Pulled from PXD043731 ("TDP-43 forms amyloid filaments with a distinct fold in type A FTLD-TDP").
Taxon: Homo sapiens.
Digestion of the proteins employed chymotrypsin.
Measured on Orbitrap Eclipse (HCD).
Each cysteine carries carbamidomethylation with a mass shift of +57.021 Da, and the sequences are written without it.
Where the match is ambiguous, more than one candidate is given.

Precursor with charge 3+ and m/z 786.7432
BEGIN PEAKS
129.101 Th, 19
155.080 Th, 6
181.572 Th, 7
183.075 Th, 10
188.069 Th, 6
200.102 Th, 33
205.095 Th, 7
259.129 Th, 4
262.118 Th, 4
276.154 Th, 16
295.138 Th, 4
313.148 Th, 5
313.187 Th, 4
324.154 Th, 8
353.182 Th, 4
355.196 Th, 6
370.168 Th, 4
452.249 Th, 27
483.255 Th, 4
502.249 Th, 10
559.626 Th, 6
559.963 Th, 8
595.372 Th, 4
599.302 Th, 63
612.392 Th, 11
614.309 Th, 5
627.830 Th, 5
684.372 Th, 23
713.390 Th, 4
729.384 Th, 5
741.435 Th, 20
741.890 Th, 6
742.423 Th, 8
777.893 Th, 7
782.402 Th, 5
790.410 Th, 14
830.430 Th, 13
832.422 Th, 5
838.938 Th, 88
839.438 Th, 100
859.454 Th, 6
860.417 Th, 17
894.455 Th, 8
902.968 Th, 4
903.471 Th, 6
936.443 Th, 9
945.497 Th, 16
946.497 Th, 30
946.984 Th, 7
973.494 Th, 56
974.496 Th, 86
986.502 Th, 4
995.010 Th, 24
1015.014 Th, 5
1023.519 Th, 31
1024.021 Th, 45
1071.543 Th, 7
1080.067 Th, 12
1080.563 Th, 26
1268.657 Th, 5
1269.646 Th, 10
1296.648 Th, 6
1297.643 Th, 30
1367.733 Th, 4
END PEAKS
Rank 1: AQLGPSQPPDLAQAQDEPRRAL (0.99)
Mods: none | Molecular formula: C100H164N32O34 | Calculated monoisotopic mass: 2357.2088 Da | Precursor error: -0.4 ppm | Source protein: Transcriptional activator protein Pur-alpha (PURA, Q00577) | Position in protein: 122-143 | Precursor neutral mass: 2357.208 Da
Fragment matches: internal-GP = 155.08, b2-NH3+ = 183.08, b2+ = 200.10, internal-PSQ-H2O = 295.14, internal-PSQ = 313.15, b3+ = 313.19, b4-NH3+ = 353.18, internal-LGPS = 355.20, y5-NH3+ = 595.37, y5+ = 612.39, y11++ = 627.83, y12++ = 684.37, y6+ = 741.44, y13++ = 741.89, y14++ = 790.41, y15-NH3++ = 830.43, y15++ = 838.94, y7-NH3+ = 839.44, y16-NH3++ = 894.46, y16++ = 902.97, y16++ M+1 = 903.47, y18-NH3++ = 986.50, y18++ = 995.01, y19-NH3++ = 1015.01, y19++ = 1023.52, y19++ M+1 = 1024.02, y20-NH3++ = 1071.54, y20++ = 1080.07, y20++ M+1 = 1080.56, y12+ = 1367.73